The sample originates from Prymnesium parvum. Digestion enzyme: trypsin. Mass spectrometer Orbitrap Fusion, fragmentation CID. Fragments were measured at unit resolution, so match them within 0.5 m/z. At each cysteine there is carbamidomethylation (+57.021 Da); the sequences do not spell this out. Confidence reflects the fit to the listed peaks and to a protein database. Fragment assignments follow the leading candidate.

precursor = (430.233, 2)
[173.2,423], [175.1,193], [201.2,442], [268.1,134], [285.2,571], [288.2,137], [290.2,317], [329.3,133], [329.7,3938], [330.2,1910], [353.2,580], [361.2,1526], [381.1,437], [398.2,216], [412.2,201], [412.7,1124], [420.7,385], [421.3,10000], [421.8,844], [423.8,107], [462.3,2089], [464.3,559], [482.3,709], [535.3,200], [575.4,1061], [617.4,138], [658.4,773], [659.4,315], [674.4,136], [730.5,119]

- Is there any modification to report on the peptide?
  No modifications to list.

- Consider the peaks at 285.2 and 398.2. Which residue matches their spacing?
  Gap: 113.0 | Match: leucine or isoleucine (L/I) | Residue mass: 113.1

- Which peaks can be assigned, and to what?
  175.1 [y1]; 290.2 [y2]; 361.2 [y3]; 462.3 [y4]; 575.4 [y5]; 285.2 [b3]; 398.2 [b4]; 268.1 [b3-NH3]; 381.1 [b4-NH3]; 482.3 [b5-NH3]; 421.3 [p-H2O++]

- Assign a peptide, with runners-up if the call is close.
  QGVLTADR (99%)

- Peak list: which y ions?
  y1, y2, y3, y4 and y5.

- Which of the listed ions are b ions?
  b3 and b4.